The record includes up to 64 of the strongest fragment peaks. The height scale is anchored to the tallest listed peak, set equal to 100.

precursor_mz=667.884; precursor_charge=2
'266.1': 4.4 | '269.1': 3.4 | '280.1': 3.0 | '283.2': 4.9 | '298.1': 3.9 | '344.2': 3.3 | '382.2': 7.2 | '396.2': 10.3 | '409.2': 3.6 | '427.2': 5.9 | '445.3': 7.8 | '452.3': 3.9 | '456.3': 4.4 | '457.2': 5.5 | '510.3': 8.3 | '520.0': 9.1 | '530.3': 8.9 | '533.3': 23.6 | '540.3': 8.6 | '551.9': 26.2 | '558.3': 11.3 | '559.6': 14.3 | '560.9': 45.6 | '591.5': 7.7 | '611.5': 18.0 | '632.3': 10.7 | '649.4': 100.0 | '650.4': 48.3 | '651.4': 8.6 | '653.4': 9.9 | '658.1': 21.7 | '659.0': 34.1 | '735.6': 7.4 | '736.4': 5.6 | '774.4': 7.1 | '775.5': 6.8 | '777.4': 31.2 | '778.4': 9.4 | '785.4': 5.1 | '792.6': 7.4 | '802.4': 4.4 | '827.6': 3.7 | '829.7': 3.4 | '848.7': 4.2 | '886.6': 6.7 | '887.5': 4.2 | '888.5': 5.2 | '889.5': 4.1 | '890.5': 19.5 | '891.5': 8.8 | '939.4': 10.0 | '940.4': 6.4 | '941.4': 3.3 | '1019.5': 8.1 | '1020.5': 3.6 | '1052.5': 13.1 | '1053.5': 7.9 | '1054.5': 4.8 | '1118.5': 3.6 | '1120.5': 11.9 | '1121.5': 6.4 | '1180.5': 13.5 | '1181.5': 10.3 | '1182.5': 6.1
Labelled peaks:
y2 283.2
y3 396.2
y4 533.3
y6 777.4
y7 890.5
y8 1019.5
y8^2 510.3
y9 1120.5
y9^2 560.9
y10^2 611.5
b4 445.3
b5 558.3
b7 802.4
b8 939.4
b9 1052.5
b10 1180.5
y2-NH3 266.1
y9-H2O^2 551.9
b3-H2O 298.1
b4-H2O 427.2
b5-H2O 540.3
a7 774.4
prec-H2O^2 659.0
y6 M+1 778.4
y7 M+1 891.5
b8 M+1 940.4
y8 M+1 1020.5
b9 M+1 1053.5
y9 M+1 1121.5
b10 M+1 1181.5
Ranking:
- LTTELIMHIQK(+8.01), almost certain
Modified residues: a heavy SILAC label on K11
Chemical formula: C53[13C]6H103N13[15N]2O17S
Monoisotopic mass: 1333.7519 Da
Matched intensity: 52%
Backbone bonds with an ion: 9 of 10
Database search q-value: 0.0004
From protein: Interferon-induced GTP-binding protein Mx2 (MX2, P20592)
Location: 374-384
Neutral mass: 1333.753 Da
Residues whose order the peaks leave open: I6-M7

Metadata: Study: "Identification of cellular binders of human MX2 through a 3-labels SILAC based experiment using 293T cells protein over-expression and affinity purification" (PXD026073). Taxon: Homo sapiens. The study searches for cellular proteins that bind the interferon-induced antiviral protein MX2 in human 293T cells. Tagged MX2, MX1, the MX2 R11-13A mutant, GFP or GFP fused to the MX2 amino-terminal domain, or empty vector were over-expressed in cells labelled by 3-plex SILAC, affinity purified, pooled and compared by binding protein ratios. Sample details: strain: 293T; material: cell lysate; extract: streptavidin affinity purification. Digestion enzyme: trypsin. Instrument of acquisition: LTQ Orbitrap Velos. Expect fragment mass errors of up to 0.5 m/z.